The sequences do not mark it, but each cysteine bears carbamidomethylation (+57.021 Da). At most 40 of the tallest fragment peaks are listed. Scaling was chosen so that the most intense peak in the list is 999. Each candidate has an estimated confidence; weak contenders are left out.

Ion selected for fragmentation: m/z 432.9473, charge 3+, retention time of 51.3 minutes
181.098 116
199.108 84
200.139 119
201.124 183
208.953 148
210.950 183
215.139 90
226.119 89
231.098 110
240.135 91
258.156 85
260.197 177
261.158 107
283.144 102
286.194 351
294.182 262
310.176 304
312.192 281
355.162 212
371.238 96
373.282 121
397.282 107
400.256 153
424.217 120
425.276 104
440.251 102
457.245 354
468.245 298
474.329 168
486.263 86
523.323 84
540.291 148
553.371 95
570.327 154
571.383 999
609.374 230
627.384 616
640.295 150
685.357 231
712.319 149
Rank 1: NLKVTAVPTLLK
How sure: 90%
Elemental formula: C60H109N15O16
Theoretical neutral mass: 1295.8177 Da
Error: +1.8 ppm
Intensity explained: 48%
Bond coverage: 5 of 11
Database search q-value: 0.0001
Residues the ladder does not order: N1-A6, L11-K12
Assigned peaks: a2 200.139 | y2 260.197 | y5^2 286.194 | internal PTL-18 294.182 | internal PTL 312.192 | y3 373.282 | internal KVTA 400.256 | internal PTLL 425.276 | y4 474.329 | y5-18 553.371 | y5 571.383 | b6-18 609.374 | b6 627.384

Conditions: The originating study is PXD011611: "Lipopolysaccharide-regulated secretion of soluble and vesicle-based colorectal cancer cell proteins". The biological material was derived from Homo sapiens. Sample details: health: colorectal cancer. enzyme=trypsin. Precursors were fragmented using HCD; instrument: Q Exactive.